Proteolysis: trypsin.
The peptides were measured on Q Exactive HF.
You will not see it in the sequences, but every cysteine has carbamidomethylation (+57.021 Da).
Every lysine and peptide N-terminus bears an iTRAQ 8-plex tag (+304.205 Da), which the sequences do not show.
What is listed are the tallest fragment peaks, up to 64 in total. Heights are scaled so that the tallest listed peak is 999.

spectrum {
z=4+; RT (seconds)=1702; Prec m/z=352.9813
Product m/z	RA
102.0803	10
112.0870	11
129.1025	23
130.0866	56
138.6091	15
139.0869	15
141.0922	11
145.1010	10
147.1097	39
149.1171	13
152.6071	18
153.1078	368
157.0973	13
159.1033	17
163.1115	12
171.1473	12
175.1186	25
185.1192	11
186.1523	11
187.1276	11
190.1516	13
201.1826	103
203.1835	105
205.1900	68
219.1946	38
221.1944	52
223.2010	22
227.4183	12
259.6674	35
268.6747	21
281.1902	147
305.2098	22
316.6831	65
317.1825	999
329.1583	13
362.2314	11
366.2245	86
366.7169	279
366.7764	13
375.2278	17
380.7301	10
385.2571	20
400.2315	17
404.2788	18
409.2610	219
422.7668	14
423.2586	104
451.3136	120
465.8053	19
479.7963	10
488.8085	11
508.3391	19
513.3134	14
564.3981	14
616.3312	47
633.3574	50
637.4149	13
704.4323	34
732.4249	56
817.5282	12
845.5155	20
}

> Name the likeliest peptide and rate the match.
GRDVILK
Reliability: 99%

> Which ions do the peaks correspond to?
ion	m/z
immonium R-NH3	112.09
b2^2	259.67
tag ion	305.21
b3^2	317.18
b1	362.23
b4^2	366.72
b5^2	423.26
y1	451.31
b6^2	479.80
y2	564.40
b3-NH3	616.33
b3	633.36
a4	704.43
b4	732.42
b5	845.52

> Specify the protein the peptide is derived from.
Neural cell adhesion molecule 1 (NCAM1, A0A452EEF8), residues 37 to 43; the same sequence is also encoded elsewhere (other genes: 5).